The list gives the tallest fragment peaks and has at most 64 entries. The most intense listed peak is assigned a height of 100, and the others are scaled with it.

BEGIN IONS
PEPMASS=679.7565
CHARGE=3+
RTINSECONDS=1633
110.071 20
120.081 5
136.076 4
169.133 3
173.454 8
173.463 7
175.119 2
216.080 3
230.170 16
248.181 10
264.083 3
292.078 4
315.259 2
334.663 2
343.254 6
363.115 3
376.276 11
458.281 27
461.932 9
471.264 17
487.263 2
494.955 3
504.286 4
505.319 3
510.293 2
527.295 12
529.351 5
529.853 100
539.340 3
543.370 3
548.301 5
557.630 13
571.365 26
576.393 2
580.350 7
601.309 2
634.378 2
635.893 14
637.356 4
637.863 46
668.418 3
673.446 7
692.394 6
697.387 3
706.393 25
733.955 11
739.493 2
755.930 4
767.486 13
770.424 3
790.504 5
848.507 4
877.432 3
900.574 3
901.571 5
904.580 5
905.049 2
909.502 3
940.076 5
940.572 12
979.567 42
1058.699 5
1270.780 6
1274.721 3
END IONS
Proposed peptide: (+229.16)-LDIPVPDPVK(+229.16)EK(+229.16)
Estimated confidence: 0.99
Modifications: a TMT 6/10/11-plex tag on the N-terminus, a TMT 6/10/11-plex tag on K10 and a TMT 6/10/11-plex tag on K12
Chemical formula: C86[13C]12H164N17[15N]3O25
Theoretical neutral mass: 2036.2490 Da
Bonds covered: 8 of 11
Protein match: Proteasome activator complex subunit 1 (PSME1, Q06323)
Position in protein: 61-72
Organism: Homo sapiens
Observed mass: 2036.248 Da
Specificity: one end was not made by the enzyme
Order not shown by the fragments: P6-D7, P8-K10
Annotation: 376.276 is y1, 505.319 is y2, 1058.699 is y5, 529.853 is y5++, 1270.780 is y7, 635.893 is y7++, 733.955 is y9++, 343.254 is b1, 458.281 is b2, 571.365 is b3, 668.418 is b4, 767.486 is b5, 979.567 is b7, 315.259 is a1, 543.370 is a3, 739.493 is a5, 230.170 is cleaved tag

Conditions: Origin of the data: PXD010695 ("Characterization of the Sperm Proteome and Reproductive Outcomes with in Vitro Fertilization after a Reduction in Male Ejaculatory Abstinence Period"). Sample organism: Homo sapiens. Experimental condition: material: sperm from semen; clinical group: normal. Cleaved with trypsin. The instrument in this experiment was Orbitrap Fusion; ions were fragmented by HCD.